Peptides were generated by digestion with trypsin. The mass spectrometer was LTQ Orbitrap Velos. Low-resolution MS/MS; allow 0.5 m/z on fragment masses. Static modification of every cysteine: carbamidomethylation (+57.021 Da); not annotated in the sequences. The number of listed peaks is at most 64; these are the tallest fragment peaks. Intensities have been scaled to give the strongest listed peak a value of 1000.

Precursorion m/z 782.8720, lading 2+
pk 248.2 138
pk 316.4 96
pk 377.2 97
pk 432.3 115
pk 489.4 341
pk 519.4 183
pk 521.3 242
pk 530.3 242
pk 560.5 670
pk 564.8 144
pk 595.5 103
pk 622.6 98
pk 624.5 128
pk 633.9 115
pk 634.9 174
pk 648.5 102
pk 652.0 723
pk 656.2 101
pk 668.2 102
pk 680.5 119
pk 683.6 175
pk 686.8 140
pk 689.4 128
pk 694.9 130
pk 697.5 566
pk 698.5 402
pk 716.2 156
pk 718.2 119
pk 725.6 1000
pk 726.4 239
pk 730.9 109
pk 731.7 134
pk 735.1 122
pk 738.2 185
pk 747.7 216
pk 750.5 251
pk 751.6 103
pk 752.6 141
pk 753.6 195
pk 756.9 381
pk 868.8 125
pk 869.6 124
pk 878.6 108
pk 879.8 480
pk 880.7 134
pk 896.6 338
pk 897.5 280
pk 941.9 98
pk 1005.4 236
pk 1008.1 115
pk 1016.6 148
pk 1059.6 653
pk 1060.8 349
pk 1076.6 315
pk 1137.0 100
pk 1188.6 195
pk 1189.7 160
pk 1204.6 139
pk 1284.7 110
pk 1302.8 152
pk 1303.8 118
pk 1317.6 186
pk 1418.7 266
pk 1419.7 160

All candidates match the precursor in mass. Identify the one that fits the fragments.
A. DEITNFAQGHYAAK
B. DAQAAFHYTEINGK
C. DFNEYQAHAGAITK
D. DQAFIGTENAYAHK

Option C.

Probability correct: 0.99
Marked peaks:
248.2  y2
377.2  b3
432.3  y4
489.4  y5
560.5  y6
652.0  y12 2+
680.5  y7-NH3
697.5  y7
725.6  y13 2+
750.5  y8-H2O
751.6  y8-H2O M+1
896.6  y9
1005.4  b8
1059.6  y10
1076.6  b9
1188.6  y11
1189.7  y11 M+1
1204.6  b11
1284.7  y12-H2O
1302.8  y12
1303.8  y12 M+1
1317.6  b12
1418.7  b13
1419.7  b13 M+1